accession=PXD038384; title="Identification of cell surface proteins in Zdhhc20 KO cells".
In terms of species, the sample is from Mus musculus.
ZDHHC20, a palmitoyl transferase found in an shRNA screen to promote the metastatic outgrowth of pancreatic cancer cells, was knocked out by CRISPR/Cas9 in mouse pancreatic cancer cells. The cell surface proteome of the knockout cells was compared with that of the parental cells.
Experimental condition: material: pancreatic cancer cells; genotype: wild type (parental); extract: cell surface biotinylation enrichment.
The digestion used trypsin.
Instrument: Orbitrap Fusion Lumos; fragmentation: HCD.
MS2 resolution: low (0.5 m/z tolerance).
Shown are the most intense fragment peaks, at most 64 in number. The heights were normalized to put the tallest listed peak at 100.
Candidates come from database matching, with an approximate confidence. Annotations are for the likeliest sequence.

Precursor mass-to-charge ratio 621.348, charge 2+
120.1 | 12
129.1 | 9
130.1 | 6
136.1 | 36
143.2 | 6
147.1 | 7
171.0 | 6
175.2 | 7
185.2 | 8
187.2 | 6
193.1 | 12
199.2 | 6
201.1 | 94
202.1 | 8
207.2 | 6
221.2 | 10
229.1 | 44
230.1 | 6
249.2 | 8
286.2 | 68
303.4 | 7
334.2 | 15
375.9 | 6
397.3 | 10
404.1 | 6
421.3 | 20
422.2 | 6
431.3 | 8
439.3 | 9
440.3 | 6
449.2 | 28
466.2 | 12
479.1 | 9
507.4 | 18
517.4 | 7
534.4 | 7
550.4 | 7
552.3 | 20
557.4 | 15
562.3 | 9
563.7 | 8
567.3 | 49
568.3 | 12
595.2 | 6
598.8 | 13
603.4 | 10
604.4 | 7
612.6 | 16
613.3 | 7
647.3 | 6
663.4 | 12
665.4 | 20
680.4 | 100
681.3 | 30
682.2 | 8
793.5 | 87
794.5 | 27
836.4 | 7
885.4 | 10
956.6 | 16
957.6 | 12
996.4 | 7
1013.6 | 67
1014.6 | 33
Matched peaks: 147.1 y1 | 303.4 y2 | 466.2 y3 | 567.3 y4 | 680.4 y5 | 793.5 y6 | 397.3 y6++ | 956.6 y7 | 479.1 y7++ | 1013.6 y8 | 507.4 y8++ | 229.1 b2 | 286.2 b3 | 449.2 b4 | 562.3 b5 | 129.1 y1-H2O | 550.4 y4-NH3 | 663.4 y5-NH3 | 431.3 b4-H2O | 201.1 a2 | 421.3 a4 | 534.4 a5 | 647.3 a6 | 612.6 parent-H2O++ | 136.1 Imm-Y | 568.3 y4 13C | 681.3 y5 13C | 794.5 y6 13C | 957.6 y7 13C | 1014.6 y8 13C
Best match: DLGYIITYRK 0.99
Species: Mus musculus